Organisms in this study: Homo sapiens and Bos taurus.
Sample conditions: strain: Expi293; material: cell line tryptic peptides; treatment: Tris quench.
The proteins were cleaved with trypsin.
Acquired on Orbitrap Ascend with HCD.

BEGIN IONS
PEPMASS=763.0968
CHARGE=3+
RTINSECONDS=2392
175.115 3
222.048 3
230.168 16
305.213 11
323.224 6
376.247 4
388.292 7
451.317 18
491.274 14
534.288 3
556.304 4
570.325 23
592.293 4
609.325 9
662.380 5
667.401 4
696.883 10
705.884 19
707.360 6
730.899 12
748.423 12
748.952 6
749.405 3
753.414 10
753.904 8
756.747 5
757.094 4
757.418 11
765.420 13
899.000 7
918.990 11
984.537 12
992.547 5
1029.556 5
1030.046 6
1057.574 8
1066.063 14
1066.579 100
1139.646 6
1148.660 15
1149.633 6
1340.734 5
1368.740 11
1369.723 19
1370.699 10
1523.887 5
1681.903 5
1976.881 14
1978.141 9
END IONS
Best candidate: (tmtpro)-ADSEK(tmtpro)PSSIPTDK(tmtpro) (99%)
Modified residues: a TMTpro tag on the N-terminus, a TMTpro tag on K5 and a TMTpro tag on K13 | Formula: C81[13C]21H170N18[15N]6O33 | Explained intensity: 35% | Bond coverage: 8 of 12 | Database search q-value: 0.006 | Cleavage: one end was not made by the enzyme
Fragment annotation:
b5^2+ 570.325
b8^2+ 705.884
y1 451.317
y8 1148.660
b2 491.274
precursor-NH3^3+ 757.418
whole tag 305.213
b12^2+ 918.990
b8-H2O^2+ 696.883
b9-H2O^2+ 753.414
b9-NH3^2+ 753.904
y11^2+ 899.000
b5 1139.646
b4 707.360
b7^2+ 662.380
b1 376.247
precursor-H2O^3+ 757.094
y3 667.401